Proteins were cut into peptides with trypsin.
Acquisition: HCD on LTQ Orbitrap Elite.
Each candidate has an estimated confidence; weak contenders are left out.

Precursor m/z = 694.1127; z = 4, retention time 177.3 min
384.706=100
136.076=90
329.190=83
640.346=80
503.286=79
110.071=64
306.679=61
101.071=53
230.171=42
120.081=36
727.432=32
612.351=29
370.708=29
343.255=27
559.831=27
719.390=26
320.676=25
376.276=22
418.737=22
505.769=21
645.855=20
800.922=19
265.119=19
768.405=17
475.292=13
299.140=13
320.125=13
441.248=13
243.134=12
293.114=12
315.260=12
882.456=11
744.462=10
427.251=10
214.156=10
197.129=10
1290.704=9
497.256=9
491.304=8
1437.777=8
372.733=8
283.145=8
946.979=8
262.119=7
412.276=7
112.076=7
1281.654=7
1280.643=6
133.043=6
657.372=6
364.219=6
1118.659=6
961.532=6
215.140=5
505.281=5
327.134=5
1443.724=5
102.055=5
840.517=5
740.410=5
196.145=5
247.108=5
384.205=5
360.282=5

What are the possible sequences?
1. [TMT6plex]-IC[Carbamidomethyl]HQIEYYFGDFNLPRDK[TMT6plex]: 99%

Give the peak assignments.
101.071 (immonium Q); 102.055 (immonium E); 110.071 (immonium H); 120.081 (immonium F); 133.043 (immonium C(cam)); 136.076 (immonium Y); 215.140 (IE-CO internal); 230.171 (tag ion); 243.134 (IE internal); 262.119 (FN internal); 265.119 (EY-CO internal); 293.114 (EY internal); 299.140 (YY-CO internal); 315.260 (a1); 320.125 (FGD internal); 320.676 (b3++); 327.134 (YY internal); 343.255 (b1); 364.219 (y4-NH3++); 372.733 (y4++); 376.276 (y1); 384.706 (b4++); 441.248 (b5++); 475.292 (a2); 491.304 (y2); 497.256 (b6-NH3++); 503.286 (b2); 505.769 (b6++); 559.831 (y7++); 612.351 (a3); 640.346 (b3); 645.855 (y9++); 719.390 (y10++); 727.432 (y4-NH3); 740.410 (a4); 744.462 (y4); 768.405 (b4); 800.922 (y11++); 840.517 (y5-NH3); 882.456 (y12++); 946.979 (y13++); 1118.659 (y7); 1290.704 (y9); 1437.777 (y10)

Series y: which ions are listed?
y1, y2, y4, y7, y9, y10, y11, y12 and y13.

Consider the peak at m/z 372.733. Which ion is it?
Ion: y4++. m/z: 372.733. Corresponds to the last 4 residues (PRDK), charge 2+.